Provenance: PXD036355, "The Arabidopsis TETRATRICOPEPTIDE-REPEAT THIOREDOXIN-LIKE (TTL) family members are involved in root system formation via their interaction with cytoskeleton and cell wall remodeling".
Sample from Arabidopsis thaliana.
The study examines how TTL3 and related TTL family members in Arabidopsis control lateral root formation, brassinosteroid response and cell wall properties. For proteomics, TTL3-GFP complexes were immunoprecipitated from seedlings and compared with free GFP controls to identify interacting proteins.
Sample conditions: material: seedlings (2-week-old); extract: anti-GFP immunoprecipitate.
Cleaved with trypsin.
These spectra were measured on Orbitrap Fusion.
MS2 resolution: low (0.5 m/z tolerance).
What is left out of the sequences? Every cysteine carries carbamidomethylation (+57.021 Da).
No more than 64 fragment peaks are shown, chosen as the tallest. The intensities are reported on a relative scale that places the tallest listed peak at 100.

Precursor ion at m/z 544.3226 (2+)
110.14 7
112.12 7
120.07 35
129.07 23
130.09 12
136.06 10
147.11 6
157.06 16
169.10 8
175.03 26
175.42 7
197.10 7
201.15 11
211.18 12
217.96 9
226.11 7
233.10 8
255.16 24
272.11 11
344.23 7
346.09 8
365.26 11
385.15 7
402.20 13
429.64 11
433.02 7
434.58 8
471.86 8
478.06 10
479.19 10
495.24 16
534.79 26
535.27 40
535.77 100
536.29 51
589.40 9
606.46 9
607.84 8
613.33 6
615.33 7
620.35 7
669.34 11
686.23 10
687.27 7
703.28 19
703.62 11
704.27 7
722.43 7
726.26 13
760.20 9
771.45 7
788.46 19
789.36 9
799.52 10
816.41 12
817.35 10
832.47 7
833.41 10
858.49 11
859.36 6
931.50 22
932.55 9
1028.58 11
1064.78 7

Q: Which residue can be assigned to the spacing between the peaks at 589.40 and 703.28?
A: It works out to 113.88, which fits asparagine (N) (residue mass 114.04).

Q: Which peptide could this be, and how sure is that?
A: RVYIGNIPR
How sure: 99%

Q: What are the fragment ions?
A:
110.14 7 unassigned
112.12 7 unassigned
120.07 35 unassigned
129.07 23 a1
130.09 12 unassigned
136.06 10 imm Y
147.11 6 unassigned
157.06 16 y1-H2O
169.10 8 unassigned
175.03 26 y1
175.42 7 unassigned
197.10 7 unassigned
201.15 11 unassigned
211.18 12 unassigned
217.96 9 unassigned
226.11 7 unassigned
233.10 8 unassigned
255.16 24 y2-NH3
272.11 11 y2
344.23 7 unassigned
346.09 8 unassigned
365.26 11 unassigned
385.15 7 y3
402.20 13 b3-NH3
429.64 11 unassigned
433.02 7 unassigned
434.58 8 unassigned
471.86 8 unassigned
478.06 10 unassigned
479.19 10 unassigned
495.24 16 unassigned
534.79 26 unassigned
535.27 40 precursor-H2O++
535.77 100 unassigned
536.29 51 precursor-NH3++
589.40 9 b5
606.46 9 unassigned
607.84 8 unassigned
613.33 6 unassigned
615.33 7 unassigned
620.35 7 unassigned
669.34 11 y6
686.23 10 b6-NH3
687.27 7 unassigned
703.28 19 b6
703.62 11 unassigned
704.27 7 unassigned
722.43 7 unassigned
726.26 13 unassigned
760.20 9 unassigned
771.45 7 unassigned
788.46 19 a7
789.36 9 unassigned
799.52 10 unassigned
816.41 12 b7
817.35 10 unassigned
832.47 7 y7
833.41 10 unassigned
858.49 11 unassigned
859.36 6 unassigned
931.50 22 y8
932.55 9 y8 isotope
1028.58 11 unassigned
1064.78 7 unassigned

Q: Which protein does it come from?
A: Small ribosomal subunit protein cS22 (PSRP2, Q8VYM4), residues 77 to 85; number of other genes with the same peptide: 2.

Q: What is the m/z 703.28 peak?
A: Ion b6 is the peak at m/z 703.28: the first 6 residues (RVYIGN), charge 1+.